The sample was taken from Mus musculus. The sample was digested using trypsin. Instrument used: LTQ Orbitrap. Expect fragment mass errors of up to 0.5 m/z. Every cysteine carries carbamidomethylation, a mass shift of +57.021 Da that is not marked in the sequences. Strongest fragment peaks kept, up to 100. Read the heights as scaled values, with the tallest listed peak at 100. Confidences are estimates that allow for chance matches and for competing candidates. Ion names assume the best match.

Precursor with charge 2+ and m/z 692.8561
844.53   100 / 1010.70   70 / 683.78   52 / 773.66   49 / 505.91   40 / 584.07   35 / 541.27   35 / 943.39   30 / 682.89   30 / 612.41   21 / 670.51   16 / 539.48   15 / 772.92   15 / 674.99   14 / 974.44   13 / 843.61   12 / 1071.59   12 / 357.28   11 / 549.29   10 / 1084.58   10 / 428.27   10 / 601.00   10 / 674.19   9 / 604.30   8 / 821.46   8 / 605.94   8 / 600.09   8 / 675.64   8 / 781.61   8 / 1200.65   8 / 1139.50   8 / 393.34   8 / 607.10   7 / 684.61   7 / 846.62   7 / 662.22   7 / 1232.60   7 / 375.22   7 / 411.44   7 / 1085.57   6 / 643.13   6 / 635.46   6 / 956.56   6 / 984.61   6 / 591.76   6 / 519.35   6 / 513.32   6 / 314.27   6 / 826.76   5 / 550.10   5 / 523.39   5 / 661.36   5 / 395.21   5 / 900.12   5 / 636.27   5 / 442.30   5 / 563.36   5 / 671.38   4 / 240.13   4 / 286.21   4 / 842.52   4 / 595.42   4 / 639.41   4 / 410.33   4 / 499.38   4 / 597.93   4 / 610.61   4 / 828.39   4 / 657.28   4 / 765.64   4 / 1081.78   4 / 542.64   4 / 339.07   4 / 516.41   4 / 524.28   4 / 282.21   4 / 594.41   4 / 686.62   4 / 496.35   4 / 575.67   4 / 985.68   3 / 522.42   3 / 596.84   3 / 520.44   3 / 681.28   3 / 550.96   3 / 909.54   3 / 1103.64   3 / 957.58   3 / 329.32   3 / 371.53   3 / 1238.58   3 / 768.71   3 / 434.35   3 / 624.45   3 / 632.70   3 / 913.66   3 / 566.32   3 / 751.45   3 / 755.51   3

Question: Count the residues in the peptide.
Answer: 12 residues.

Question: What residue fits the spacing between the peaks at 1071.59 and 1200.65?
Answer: Difference 129.06, in line with glutamate (E) (residue mass 129.04).

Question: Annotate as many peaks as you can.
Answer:
282.21,y2 +EK(+6.02)
411.44,y3 +E
539.48,y4 +Q
773.66,y6 +SF
844.53,y7 +A
943.39,y8 +V
1071.59,y9 +Q
1200.65,y10 +E
601.00,y10++
314.27,b3 +IAE
442.30,b4 +Q
541.27,b5 +V
612.41,b6 +A
846.62,b8 +SF
974.44,b9 +Q
1103.64,b10 +E
1232.60,b11 +E
393.34,y3-H2O
755.51,y6-H2O
523.39,b5-H2O
594.41,b6-H2O
595.42,b6-NH3
828.39,b8-H2O
956.56,b9-H2O
286.21,a3
513.32,a5
683.78,precursor-H2O++

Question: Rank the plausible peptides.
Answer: IAEQVASFQEEK(+6.02), 0.99